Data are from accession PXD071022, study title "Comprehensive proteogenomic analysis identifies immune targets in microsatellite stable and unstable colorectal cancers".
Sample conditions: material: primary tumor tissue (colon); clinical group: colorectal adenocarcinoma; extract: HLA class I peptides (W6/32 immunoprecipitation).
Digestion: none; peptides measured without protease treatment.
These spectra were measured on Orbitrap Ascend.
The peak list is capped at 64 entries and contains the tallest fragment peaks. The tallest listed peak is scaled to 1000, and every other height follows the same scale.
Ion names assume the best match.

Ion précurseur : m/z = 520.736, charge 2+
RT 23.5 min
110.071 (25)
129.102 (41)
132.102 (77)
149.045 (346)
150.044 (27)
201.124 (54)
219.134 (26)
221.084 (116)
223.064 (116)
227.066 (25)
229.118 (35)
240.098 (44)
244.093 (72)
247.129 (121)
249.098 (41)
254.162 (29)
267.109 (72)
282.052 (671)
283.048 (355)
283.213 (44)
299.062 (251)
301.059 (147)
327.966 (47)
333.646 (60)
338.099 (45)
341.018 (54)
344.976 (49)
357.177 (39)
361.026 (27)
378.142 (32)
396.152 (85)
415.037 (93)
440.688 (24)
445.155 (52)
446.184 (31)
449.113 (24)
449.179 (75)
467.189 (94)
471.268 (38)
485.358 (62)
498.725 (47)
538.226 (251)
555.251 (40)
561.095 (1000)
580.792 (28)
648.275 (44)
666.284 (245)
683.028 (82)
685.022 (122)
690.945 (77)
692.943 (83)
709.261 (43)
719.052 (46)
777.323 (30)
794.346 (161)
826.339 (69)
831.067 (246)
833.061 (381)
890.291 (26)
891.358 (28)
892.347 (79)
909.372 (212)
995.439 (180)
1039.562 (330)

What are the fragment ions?
y1 +L = 132.102; y2 +D = 247.129; b2 +EH = 267.109; b3 +E = 396.152; b4 +A = 467.189; b5 +A = 538.226; b6 +Q = 666.284; b6^2 = 333.646; b7 +Q = 794.346; b8 +D = 909.372; y2-H2O = 229.118; y3-H2O = 357.177; b2-H2O = 249.098; b3-H2O = 378.142; b4-H2O = 449.179; b6-H2O = 648.275; b7-NH3 = 777.323; b8-H2O = 891.358; b8-NH3 = 892.347; b8-H2O^2 = 446.184; Imm-H = 110.071

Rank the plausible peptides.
{"EHEAAQQDL": "almost certain, 99%"}

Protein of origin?
Kinectin (KTN1, Q86UP2), residues 510 to 518.